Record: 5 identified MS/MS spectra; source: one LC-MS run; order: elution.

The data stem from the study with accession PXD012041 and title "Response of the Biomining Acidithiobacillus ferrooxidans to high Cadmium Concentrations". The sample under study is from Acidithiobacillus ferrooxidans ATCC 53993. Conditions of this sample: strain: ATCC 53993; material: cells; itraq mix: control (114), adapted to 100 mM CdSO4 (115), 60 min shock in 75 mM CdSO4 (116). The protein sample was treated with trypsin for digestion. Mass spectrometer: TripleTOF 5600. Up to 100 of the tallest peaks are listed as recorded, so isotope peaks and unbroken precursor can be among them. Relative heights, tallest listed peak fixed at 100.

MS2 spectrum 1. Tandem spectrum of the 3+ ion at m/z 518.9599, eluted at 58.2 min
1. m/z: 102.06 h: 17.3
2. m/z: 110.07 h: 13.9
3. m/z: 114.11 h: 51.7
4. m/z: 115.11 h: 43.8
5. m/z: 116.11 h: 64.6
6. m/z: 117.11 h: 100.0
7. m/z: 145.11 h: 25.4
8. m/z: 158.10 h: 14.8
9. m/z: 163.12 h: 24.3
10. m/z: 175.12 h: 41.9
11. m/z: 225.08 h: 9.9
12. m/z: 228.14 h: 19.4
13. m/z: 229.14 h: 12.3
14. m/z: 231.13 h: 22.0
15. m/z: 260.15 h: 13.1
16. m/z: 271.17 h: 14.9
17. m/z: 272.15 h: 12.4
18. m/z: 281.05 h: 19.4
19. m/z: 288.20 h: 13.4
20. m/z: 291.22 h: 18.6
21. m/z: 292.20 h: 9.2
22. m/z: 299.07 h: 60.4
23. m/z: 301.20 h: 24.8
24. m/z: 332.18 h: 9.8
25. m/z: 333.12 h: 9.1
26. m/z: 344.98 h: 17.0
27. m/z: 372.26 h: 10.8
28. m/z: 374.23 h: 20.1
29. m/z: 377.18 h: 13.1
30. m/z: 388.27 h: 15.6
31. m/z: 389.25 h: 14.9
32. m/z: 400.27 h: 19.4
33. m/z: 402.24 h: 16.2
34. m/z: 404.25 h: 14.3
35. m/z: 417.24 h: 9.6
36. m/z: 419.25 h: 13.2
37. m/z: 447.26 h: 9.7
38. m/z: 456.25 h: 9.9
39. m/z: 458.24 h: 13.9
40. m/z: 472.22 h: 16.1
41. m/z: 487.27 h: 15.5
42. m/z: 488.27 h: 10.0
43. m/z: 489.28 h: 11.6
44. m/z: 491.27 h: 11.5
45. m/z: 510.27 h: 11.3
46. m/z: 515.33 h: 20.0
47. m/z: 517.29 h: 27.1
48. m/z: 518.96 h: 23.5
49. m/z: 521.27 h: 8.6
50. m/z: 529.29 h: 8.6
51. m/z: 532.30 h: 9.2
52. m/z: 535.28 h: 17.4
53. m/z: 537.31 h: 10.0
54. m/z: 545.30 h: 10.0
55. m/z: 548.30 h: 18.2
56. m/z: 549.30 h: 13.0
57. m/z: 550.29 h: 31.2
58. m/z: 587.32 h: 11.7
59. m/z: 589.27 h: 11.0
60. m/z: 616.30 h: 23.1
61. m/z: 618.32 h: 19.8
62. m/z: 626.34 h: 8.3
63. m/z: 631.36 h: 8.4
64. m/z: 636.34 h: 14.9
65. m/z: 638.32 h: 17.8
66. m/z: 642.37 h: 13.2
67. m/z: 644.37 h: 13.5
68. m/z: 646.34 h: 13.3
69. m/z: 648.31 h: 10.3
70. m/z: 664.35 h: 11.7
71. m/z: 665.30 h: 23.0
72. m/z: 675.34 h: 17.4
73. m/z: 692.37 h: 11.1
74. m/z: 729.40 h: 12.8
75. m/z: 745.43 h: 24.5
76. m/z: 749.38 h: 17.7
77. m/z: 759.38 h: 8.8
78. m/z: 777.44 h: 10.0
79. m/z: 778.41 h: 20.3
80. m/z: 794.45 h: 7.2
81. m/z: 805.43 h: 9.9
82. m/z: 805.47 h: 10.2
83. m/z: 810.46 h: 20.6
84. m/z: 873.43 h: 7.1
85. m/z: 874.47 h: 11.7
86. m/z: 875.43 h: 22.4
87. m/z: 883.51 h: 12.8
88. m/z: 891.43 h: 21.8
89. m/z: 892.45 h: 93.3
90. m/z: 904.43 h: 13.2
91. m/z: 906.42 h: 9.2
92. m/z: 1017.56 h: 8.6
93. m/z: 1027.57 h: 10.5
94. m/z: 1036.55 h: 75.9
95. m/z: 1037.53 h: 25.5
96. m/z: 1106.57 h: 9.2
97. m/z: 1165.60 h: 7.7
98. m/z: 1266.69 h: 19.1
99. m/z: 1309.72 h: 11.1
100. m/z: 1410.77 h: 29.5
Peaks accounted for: 175.12 y1; 288.20 y2; 402.24 y3; 515.33 y4; 644.37 y5; 745.43 y6; 874.47 y7; 1037.53 y8; 1309.72 y9; 810.46 b4; 456.25 b5++; 271.17 y2-NH3; 510.27 y8-H2O++; 447.26 b5-H2O++; 518.96 p+++; 145.11 tag ion; 114.11 reporter ion; 115.11 reporter ion; 116.11 reporter ion; 117.11 reporter ion
What it could be:
#1 (itraq4)-TK(itraq4)YETELNLR (prob. 90%)

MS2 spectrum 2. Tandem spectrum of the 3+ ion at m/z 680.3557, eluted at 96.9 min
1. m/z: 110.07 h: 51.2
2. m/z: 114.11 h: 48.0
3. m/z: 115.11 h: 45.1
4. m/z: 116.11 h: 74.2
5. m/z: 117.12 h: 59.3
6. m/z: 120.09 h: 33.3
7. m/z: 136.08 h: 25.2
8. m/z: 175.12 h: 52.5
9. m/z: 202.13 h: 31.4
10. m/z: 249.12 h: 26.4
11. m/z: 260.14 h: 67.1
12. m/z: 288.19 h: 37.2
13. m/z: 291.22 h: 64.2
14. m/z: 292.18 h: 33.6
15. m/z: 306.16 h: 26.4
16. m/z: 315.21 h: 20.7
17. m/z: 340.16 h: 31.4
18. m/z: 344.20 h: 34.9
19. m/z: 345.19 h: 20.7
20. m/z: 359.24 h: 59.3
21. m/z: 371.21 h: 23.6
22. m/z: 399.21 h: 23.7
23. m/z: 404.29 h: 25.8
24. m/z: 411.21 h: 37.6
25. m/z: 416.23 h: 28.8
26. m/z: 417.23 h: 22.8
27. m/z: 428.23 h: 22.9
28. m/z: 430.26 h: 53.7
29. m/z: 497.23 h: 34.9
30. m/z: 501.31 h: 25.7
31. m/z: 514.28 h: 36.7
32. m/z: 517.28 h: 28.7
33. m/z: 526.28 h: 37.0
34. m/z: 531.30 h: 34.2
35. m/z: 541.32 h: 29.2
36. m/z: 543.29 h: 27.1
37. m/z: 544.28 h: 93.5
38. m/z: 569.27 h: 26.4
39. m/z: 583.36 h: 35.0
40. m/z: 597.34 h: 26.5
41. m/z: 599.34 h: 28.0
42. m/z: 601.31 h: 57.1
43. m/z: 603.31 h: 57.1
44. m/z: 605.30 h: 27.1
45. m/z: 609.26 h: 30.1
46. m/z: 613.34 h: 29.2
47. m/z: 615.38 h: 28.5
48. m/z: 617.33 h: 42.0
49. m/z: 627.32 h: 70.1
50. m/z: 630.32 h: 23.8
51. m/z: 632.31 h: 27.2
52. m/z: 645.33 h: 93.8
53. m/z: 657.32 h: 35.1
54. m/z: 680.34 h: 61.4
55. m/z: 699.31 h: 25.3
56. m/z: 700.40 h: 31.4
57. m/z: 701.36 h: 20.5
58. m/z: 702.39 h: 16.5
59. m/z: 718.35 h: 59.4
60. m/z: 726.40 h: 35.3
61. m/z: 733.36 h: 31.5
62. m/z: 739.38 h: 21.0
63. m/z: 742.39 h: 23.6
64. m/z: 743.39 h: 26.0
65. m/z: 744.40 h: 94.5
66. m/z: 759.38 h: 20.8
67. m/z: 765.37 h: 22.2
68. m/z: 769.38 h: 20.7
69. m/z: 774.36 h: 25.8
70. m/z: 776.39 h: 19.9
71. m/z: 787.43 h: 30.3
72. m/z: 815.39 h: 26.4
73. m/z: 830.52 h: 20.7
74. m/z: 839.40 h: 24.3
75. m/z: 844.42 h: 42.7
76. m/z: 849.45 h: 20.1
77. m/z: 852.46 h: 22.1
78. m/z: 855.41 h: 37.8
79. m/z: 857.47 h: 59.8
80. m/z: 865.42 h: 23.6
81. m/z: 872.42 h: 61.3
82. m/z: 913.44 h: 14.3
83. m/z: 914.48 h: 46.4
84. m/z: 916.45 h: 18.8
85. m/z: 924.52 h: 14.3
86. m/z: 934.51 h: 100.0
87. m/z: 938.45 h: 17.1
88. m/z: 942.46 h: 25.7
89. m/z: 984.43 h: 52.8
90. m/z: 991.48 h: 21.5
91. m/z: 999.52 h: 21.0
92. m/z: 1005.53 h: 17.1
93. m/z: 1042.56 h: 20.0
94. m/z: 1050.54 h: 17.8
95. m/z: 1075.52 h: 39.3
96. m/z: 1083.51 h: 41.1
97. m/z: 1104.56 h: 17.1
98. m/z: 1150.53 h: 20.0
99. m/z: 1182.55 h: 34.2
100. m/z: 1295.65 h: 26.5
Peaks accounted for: 175.12 y1; 359.24 y3; 603.31 y5; 718.35 y6; 855.41 y7; 984.43 y8; 1083.51 y9; 1295.65 y11; 260.14 b1; 544.28 b4; 645.33 b5; 744.40 b6; 857.47 b7; 739.38 y13-H2O++; 526.28 b4-H2O; 627.32 b5-H2O; 726.40 b6-H2O; 110.07 imm(H); 114.11 reporter ion; 115.11 reporter ion; 116.11 reporter ion; 117.12 reporter ion
What it could be:
#1 (itraq4)-DLGNTVIVVEHDEDAIR (prob. 99%)

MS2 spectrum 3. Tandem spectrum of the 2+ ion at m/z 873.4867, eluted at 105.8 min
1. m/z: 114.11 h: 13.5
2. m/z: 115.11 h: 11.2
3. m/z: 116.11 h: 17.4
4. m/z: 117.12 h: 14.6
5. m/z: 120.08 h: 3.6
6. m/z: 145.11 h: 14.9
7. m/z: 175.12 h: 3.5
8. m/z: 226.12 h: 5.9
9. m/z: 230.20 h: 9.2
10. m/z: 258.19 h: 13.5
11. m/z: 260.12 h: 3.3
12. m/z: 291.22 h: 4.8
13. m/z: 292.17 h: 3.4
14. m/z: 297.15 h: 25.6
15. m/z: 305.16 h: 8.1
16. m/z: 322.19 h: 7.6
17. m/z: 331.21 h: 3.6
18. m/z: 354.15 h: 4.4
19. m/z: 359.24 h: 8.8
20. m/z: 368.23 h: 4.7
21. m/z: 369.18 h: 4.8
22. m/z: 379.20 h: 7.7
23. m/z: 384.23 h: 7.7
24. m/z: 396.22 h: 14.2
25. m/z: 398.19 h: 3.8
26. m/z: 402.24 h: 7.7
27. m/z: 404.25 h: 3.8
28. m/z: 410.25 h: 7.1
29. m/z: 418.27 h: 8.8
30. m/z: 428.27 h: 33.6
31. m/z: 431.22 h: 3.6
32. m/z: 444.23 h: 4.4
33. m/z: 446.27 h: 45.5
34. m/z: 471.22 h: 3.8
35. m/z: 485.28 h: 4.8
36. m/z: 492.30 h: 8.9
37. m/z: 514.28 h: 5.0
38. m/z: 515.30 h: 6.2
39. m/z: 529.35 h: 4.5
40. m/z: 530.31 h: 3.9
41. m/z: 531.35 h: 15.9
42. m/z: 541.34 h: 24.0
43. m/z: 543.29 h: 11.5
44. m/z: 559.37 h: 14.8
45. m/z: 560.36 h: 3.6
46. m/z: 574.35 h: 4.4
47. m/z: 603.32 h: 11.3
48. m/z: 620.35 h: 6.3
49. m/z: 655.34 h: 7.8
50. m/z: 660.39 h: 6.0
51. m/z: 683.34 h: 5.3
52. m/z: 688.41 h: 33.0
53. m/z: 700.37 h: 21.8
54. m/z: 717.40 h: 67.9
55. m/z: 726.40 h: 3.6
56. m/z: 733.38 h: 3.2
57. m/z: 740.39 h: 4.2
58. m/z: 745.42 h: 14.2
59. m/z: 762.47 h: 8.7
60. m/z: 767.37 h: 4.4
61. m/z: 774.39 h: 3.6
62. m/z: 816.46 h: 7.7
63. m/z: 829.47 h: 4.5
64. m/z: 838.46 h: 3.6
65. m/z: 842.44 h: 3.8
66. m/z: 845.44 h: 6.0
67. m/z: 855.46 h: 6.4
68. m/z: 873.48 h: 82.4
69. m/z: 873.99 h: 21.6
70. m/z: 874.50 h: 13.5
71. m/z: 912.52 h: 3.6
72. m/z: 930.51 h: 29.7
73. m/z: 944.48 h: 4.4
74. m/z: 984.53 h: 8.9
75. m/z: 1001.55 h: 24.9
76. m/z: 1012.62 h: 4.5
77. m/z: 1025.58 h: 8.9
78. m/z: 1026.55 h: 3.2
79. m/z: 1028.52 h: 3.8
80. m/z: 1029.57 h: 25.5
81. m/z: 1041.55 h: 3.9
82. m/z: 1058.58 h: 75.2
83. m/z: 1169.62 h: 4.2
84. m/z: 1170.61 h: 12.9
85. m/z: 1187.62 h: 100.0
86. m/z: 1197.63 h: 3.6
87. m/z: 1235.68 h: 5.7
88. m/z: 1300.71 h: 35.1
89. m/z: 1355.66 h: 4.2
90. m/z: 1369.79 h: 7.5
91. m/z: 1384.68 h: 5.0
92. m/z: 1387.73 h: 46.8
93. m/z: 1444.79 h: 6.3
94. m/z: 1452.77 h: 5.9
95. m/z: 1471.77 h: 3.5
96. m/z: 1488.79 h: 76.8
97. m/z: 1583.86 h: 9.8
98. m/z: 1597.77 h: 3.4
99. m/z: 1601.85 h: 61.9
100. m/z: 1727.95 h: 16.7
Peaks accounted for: 322.19 y2; 492.30 y4; 620.35 y5; 717.40 y6; 816.46 y7; 1001.55 y9; 1058.58 y10; 1187.62 y11; 1300.71 y12; 1387.73 y13; 1488.79 y14; 258.19 b1; 359.24 b2; 446.27 b3; 559.37 b4; 688.41 b5; 745.42 b6; 930.51 b8; 1029.57 b9; 305.16 y2-NH3; 603.32 y5-NH3; 700.37 y6-NH3; 984.53 y9-NH3; 1041.55 y10-NH3; 1169.62 y11-H2O; 1170.61 y11-NH3; 1471.77 y14-NH3; 428.27 b3-H2O; 541.34 b4-H2O; 855.46 b7-H2O; 230.20 a1; 418.27 a3; 873.48 p++; 297.15 internal-PQA; 396.22 internal-VPQA; 543.29 internal-PQAVF; 120.08 imm(F); 114.11 reporter ion; 115.11 reporter ion; 116.11 reporter ion; 117.12 reporter ion; 873.99 p++ isotope
What it could be:
#1 (itraq4)-LTSIEGQGVPQAVFR (prob. 99%)

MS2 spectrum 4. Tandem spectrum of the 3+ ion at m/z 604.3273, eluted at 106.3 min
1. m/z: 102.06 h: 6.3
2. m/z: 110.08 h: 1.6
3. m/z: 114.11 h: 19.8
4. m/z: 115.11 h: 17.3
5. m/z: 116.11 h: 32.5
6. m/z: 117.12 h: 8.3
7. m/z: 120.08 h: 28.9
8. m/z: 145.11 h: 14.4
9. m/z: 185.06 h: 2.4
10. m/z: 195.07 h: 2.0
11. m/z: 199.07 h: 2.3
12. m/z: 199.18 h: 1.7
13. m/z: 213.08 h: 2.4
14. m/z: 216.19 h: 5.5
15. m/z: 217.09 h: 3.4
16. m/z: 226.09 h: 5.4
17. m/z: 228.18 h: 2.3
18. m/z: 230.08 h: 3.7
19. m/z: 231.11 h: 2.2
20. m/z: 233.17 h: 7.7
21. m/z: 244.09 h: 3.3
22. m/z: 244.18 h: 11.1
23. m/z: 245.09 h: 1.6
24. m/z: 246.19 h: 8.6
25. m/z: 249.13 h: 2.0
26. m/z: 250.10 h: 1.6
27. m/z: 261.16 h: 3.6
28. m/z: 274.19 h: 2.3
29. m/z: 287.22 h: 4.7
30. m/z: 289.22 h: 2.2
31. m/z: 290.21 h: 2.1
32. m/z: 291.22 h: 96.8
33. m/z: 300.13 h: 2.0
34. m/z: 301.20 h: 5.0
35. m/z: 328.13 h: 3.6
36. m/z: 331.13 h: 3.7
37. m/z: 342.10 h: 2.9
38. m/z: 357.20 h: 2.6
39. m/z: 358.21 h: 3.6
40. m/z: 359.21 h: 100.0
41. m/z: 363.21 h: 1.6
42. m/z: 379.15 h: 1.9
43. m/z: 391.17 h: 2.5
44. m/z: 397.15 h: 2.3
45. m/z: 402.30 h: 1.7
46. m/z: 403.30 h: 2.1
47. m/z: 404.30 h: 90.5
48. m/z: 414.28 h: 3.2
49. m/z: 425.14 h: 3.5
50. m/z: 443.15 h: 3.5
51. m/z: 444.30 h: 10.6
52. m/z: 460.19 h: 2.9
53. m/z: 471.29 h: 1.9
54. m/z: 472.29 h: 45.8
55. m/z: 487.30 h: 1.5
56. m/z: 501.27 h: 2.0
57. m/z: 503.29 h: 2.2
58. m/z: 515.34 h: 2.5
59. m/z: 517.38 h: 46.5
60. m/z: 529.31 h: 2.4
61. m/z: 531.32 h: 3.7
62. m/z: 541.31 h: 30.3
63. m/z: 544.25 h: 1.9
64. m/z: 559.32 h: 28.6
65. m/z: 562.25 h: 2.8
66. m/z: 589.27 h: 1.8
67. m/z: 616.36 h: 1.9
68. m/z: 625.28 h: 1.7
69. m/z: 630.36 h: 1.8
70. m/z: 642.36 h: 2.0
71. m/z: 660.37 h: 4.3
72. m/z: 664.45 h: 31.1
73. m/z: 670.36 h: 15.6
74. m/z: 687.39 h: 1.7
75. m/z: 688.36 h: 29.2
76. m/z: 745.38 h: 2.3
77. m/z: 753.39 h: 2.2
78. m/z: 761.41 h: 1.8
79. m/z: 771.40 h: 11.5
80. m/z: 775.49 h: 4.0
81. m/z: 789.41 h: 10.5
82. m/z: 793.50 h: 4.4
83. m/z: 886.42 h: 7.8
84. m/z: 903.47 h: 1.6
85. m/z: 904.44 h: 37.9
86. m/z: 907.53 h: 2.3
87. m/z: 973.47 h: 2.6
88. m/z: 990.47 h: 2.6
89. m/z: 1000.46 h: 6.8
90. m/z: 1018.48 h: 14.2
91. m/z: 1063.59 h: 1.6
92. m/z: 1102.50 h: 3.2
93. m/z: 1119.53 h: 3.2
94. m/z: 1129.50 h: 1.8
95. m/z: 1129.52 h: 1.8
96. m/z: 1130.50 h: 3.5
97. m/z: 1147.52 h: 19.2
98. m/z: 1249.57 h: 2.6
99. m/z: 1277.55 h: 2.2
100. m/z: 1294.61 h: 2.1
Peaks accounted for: 291.22 y1; 404.30 y2; 517.38 y3; 664.45 y4; 793.50 y5; 907.53 y6; 670.36 y10++; 244.18 b1; 359.21 b2; 472.29 b3; 559.32 b4; 688.36 b5; 789.41 b6; 904.44 b7; 1018.48 b8; 1147.52 b9; 1294.61 b10; 274.19 y1-NH3; 775.49 y5-H2O; 541.31 b4-H2O; 771.40 b6-H2O; 886.42 b7-H2O; 1000.46 b8-H2O; 1129.52 b9-H2O; 1130.50 b9-NH3; 1277.55 b10-NH3; 216.19 a1; 444.30 a3; 660.37 a5; 1119.53 a9; 226.09 internal-NE-H2O; 230.08 internal-DN; 233.17 internal-FL-CO; 244.09 internal-NE; 261.16 internal-FL; 331.13 internal-TDN; 503.29 internal-EFLI; 102.06 imm(E); 120.08 imm(F); 114.11 reporter ion; 115.11 reporter ion; 116.11 reporter ion; 117.12 reporter ion
What it could be:
#1 (itraq4)-VDISETDNEFLIK(itraq4) (prob. 99%)

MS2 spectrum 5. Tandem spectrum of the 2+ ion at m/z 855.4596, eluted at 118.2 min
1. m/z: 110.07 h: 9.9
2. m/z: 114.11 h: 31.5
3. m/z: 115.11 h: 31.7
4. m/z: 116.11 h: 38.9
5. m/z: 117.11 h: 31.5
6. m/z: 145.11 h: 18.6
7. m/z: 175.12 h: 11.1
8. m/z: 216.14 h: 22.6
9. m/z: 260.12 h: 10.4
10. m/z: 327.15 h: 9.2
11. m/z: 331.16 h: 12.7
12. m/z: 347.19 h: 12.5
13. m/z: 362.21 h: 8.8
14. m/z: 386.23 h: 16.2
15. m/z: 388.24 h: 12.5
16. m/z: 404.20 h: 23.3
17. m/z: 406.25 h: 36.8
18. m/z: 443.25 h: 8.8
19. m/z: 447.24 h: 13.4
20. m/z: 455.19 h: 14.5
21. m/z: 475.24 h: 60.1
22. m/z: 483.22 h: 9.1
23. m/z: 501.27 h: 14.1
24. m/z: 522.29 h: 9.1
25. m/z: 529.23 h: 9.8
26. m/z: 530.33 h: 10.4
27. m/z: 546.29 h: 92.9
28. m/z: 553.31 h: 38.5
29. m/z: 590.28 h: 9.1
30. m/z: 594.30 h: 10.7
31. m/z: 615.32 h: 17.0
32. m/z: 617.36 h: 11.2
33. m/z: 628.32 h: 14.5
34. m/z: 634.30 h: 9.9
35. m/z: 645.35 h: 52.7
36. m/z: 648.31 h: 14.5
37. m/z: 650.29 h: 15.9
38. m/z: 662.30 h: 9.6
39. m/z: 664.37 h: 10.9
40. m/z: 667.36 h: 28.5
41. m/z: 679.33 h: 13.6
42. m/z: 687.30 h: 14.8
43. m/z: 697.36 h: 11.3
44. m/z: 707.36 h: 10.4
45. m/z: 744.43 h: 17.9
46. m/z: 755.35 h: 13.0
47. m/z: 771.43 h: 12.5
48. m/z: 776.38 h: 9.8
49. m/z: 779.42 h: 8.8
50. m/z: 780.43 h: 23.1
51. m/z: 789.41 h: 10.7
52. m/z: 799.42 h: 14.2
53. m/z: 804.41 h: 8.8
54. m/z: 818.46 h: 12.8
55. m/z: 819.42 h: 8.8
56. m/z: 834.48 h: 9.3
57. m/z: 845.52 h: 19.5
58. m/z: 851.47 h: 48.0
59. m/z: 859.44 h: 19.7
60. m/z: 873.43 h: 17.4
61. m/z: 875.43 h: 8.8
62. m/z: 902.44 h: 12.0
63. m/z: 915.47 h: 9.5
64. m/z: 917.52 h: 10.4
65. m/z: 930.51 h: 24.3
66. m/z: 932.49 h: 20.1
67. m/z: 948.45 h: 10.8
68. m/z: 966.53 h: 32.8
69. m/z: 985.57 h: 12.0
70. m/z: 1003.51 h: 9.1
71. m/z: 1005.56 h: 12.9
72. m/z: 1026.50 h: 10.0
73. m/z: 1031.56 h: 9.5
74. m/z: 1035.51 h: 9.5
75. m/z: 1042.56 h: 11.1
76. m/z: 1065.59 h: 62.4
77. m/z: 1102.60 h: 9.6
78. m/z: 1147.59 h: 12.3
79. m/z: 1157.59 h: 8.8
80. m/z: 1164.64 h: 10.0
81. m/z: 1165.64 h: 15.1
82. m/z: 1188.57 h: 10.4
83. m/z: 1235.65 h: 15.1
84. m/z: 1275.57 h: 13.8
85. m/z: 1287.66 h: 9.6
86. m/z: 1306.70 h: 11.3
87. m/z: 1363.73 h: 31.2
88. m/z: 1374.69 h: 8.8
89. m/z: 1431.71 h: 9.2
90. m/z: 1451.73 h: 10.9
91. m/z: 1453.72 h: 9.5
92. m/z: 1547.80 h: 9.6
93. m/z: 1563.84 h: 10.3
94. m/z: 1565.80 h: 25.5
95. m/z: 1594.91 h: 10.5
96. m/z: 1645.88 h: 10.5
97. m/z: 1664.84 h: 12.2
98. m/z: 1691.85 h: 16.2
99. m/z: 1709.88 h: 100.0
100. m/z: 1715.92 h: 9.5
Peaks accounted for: 406.25 y2; 553.31 y3; 667.36 y4; 780.43 y5; 851.47 y6; 1164.64 y9; 1306.70 y11; 1363.73 y12; 216.14 b1; 347.19 b2; 404.20 b3; 475.24 b4; 546.29 b5; 645.35 b6; 859.44 b8; 388.24 y2-H2O; 1147.59 y9-NH3; 1287.66 b12-NH3; 114.11 reporter ion; 115.11 reporter ion; 116.11 reporter ion; 117.11 reporter ion
What it could be:
#1 (itraq4)-AMGAAVVDALNFK(itraq4)D (prob. 99%)